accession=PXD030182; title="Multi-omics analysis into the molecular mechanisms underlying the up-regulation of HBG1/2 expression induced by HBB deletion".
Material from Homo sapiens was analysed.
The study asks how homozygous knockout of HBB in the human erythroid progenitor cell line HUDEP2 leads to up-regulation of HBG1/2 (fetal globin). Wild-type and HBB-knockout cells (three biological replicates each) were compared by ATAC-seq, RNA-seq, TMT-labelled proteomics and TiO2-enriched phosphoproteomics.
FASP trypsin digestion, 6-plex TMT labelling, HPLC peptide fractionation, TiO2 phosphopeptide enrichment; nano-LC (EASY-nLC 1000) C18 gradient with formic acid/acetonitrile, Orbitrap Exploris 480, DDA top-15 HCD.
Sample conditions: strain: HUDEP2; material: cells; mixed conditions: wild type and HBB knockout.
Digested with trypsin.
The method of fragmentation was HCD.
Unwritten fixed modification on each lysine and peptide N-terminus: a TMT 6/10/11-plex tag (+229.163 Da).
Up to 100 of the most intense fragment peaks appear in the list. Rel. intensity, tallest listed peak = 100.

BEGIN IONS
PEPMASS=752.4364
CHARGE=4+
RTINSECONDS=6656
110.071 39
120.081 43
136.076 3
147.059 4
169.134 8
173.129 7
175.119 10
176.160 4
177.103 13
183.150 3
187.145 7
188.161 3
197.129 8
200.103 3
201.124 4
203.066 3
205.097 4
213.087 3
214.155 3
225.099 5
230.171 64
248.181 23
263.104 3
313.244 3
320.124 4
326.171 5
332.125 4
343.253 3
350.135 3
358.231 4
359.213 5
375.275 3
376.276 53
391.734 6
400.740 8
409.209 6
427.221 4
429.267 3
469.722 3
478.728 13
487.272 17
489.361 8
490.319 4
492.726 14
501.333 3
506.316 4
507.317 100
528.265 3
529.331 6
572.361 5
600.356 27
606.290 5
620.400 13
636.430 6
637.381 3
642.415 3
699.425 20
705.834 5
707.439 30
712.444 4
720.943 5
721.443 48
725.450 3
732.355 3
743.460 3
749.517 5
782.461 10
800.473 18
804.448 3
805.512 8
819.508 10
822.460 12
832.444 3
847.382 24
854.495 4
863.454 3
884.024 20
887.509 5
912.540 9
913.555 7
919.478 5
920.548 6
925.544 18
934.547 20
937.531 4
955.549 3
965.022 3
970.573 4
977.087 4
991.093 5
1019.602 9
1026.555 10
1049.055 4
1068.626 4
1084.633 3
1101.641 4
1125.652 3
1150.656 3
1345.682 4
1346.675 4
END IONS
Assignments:
- y1 +K, 376.276
- y2 +M, 507.317
- y3 +I, 620.400
- y4 +S, 707.439
- y5 +D, 822.460
- y7 +GF, 1026.555
- b1 +E, 359.213
- b2 +Q, 487.272
- b3 +I, 600.356
- b4 +V, 699.425
- b5 +T, 800.473
- b6 +I, 913.555
- b7 +G, 970.573
- b9^2 +NK, 721.443
- b11^2 +PV, 819.508
- b12^2 +E, 884.024
- b13^2 +T, 934.547
- b14^2 +I, 991.093
- b15^2 +G, 1019.602
- b17^2 +FD, 1150.656
- y5-18, 804.448
- b5-18, 782.461
- b9-18^2, 712.444
- b13-18^2, 925.544
- a3, 572.361
- int. PV-28, 169.134
- int. VT-28, 173.129
- int. GF-28, 177.103
- int. PV, 197.129
- int. VT, 201.124
- int. DS, 203.066
- int. GF, 205.097
- int. FD, 263.104
- int. GFD, 320.124
- int. PVE, 326.171
- int. FDS-18, 332.125
- int. FDS, 350.135
- int. PVET, 427.221
- int. GNK, 529.331
- int. IGNK, 642.415
- immonium F, 120.081
- intact tag, 230.171
Best match: EQIVTIGNKPVETIGFDSIMK
Confidence in the match: 99%
Modified residues: only the fixed ones
Molecular formula: C127[13C]12H231N28[15N]3O39S
Error: +2.8 ppm
Intensity explained: 66%
Bonds covered: 18 of 20
Organism: Homo sapiens
Stretches of unproven order: N8-K9, P10-V11